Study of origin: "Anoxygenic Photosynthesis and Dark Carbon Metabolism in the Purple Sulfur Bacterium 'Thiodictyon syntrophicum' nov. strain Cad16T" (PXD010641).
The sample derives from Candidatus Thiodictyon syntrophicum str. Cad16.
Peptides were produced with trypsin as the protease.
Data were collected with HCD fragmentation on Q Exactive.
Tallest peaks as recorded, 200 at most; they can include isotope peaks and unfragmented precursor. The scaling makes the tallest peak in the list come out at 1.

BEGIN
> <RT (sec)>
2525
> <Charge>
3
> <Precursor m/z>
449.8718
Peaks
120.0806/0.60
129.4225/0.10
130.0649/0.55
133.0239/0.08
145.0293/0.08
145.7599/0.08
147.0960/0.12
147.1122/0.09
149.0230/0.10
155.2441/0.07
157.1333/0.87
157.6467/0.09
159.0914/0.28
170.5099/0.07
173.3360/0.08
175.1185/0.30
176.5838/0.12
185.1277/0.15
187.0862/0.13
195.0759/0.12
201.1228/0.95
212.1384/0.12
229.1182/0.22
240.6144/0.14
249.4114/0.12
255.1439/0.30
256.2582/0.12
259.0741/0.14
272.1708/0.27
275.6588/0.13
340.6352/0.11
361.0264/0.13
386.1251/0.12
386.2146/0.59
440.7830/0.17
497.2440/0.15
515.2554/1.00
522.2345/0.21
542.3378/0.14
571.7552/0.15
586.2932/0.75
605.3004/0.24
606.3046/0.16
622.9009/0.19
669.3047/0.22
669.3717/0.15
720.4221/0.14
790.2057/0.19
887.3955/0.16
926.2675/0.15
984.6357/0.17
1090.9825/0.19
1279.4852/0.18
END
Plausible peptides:
1) ALEM(ox)DWAENPR (confidence 99%)
Modified residues: oxidation on M4; Theoretical neutral mass: 1346.5925 Da; Explained intensity: 39%; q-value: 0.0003; Source protein: Isocitrate lyase (THSYN_16275, A0A2K8UAA6); Location: 9-19; Organism: Candidatus Thiodictyon; Residues the ladder does not order: A1-L2, E3-M4, D5-W6
Fragment assignments:
175.1185  y1
272.1708  y2
386.2146  y3
515.2554  y4
586.2932  y5
887.3955  y7
185.1277  b2
255.1439  y2-NH3
497.2440  y4-H2O
157.1333  a2
159.0914  immonium W